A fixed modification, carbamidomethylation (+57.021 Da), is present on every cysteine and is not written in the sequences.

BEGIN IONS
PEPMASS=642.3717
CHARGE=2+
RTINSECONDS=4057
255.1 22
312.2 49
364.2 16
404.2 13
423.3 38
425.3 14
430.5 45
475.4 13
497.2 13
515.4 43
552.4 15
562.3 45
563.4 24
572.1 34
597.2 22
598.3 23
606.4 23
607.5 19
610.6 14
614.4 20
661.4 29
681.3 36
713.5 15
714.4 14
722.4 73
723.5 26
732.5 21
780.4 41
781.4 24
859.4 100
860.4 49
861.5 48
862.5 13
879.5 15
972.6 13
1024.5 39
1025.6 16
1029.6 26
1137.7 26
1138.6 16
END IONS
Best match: [+27.9949]-ILGLHVAEYLK - 90%
Elemental formula: C61H98N14O16
Share of listed intensity explained: 65%
Bonds covered: 10 of 10
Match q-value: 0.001
Taxon: Trypanosoma cruzi
Neutral mass: 1282.729 Da
Stretches of unproven order: none
Ion assignments: b2 at 255.1; b3 at 312.2; y3 at 423.3; b4 at 425.3; y7²⁺ at 430.5; y9²⁺ at 515.4; y4 at 552.4; b5 at 562.3; y10²⁺ at 572.1; b6 at 661.4; y6 at 722.4; y6 isotope at 723.5; b7 at 732.5; y7 at 859.4; y7 isotope at 860.4; y8 at 972.6; b9 at 1024.5; b9 isotope at 1025.6; y9 at 1029.6; b10 at 1137.7; b10 isotope at 1138.6

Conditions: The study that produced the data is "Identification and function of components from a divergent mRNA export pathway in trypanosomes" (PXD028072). Species: Trypanosoma cruzi Dm28c. Experimental condition: strain: Dm28c; treatment: pull-down bait TcSub2. The protease here was trypsin. Spectrometer: LTQ Orbitrap XL ETD. Fragments were measured at unit resolution, so match them within 0.5 m/z.